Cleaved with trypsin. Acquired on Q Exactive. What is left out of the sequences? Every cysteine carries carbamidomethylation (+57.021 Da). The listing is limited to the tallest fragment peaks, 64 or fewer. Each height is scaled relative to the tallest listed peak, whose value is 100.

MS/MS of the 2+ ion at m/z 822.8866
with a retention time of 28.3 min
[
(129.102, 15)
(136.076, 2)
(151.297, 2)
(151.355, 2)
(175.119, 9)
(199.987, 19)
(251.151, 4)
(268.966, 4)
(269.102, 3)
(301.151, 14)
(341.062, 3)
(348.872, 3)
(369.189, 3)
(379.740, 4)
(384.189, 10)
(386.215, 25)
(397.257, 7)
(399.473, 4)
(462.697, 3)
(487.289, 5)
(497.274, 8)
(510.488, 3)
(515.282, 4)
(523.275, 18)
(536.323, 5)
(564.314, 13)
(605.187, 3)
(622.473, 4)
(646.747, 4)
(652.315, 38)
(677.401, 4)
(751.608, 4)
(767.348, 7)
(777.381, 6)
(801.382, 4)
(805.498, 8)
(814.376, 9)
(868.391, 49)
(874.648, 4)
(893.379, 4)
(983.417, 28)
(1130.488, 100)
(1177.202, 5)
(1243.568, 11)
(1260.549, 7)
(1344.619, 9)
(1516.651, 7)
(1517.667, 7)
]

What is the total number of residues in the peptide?
14 amino acid residues.

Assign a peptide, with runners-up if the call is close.
KGDTIFDTDEHPNR (confidence 99%)

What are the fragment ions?
175.119 y(1) | 301.151 b(3) | 369.189 y(3)-NH3 | 384.189 b(4)-H2O | 386.215 y(3) | 487.289 a(5) | 497.274 b(5)-H2O | 515.282 b(5) | 523.275 y(4) | 652.315 y(5) | 767.348 y(6) | 777.381 b(7) | 814.376 prec-NH3 2+ | 868.391 y(7) | 983.417 y(8) | 1130.488 y(9) | 1243.568 y(10) | 1344.619 y(11)

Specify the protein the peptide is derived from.
Acetyl-CoA C-acetyltransferase (atoB, A0A0B7GYD1, Treponema phagedenis), residues 211 to 224.